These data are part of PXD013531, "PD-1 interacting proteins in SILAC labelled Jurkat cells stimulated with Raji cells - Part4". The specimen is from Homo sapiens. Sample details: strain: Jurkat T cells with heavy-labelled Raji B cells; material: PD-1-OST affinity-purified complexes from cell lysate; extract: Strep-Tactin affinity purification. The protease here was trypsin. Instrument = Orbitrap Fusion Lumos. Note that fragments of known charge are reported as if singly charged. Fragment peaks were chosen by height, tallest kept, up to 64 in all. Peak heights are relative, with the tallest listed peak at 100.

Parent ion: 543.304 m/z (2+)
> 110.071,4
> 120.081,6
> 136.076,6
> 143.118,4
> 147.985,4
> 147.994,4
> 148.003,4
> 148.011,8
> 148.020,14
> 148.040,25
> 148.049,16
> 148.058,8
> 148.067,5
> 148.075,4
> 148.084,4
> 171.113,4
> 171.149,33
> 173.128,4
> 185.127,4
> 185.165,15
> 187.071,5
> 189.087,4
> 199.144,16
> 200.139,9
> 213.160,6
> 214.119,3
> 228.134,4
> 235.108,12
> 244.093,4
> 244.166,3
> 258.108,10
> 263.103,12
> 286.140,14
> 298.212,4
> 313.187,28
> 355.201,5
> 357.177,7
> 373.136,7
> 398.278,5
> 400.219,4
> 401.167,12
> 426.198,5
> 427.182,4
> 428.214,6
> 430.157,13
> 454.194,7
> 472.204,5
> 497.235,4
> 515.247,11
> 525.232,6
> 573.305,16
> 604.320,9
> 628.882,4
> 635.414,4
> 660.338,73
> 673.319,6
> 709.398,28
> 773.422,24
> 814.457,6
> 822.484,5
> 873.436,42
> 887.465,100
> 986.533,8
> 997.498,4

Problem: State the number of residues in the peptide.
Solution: Residues: 10.

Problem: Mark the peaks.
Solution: 185.127 (y1+); 573.305 (y5+); 660.338 (y6+); 773.422 (y7+); 887.465 (y8+); 986.533 (y9+); 199.144 (b2+); 313.187 (b3+); 171.149 (a2+); 143.118 (internal LG-CO); 171.113 (internal LG); 200.139 (internal NI-CO); 214.119 (internal VN); 228.134 (internal NI)

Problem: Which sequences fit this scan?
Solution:
* VVNISSMLGR(+10.01) - confident

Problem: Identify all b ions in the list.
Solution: b2 and b3.

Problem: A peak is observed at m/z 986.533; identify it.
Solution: What appears at m/z 986.533 is y9+, namely the last 9 residues (VNISSMLGR), charge 1+.